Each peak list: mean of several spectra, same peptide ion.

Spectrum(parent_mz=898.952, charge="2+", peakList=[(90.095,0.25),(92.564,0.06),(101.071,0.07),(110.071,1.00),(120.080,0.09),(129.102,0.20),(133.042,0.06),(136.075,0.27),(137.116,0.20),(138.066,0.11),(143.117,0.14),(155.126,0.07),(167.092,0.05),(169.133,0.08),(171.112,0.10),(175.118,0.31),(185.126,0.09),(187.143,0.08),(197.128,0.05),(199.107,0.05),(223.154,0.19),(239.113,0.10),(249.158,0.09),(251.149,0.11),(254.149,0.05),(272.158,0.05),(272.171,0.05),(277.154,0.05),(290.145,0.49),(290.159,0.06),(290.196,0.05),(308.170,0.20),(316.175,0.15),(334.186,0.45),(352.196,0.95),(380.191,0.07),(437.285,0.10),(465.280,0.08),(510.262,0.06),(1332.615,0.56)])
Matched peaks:
| m/z | ion |
|---|---|
| 175.118 | y1+ +R |
| 290.145 | y2+ +D |
| 1332.615 | y12+ |
| 352.196 | b3+ +ITH |
| 465.280 | b4+ +I |
| 197.128 | b2-H2O+ |
| 334.186 | b3-H2O+ |
| 187.143 | a2+ |
| 437.285 | a4+ |
| 143.117 | int(GI-CO) |
| 171.112 | int(GI) |
| 199.107 | int(PT) |
| 223.154 | int(HI-CO) |
| 239.113 | int(TH) |
| 251.149 | int(HI) |
| 254.149 | int(TGI-H2O) |
| 272.158 | int(TGI) |
| 101.071 | Q immonium |
| 110.071 | H immonium |
Peptide matches:
- ITHIPTGIVTQCQN(deam)DR [0.90]
Mods: deamidation on N14; Elemental formula: C75H125N23O26S; Calculated mass: 1795.8887 Da; Explained intensity: 68%; Source protein: Peptide chain release factor RF2 (prfB, P07012); Residues: 263-278

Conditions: Species sampled: Escherichia coli. Fragment ions were generated by HCD.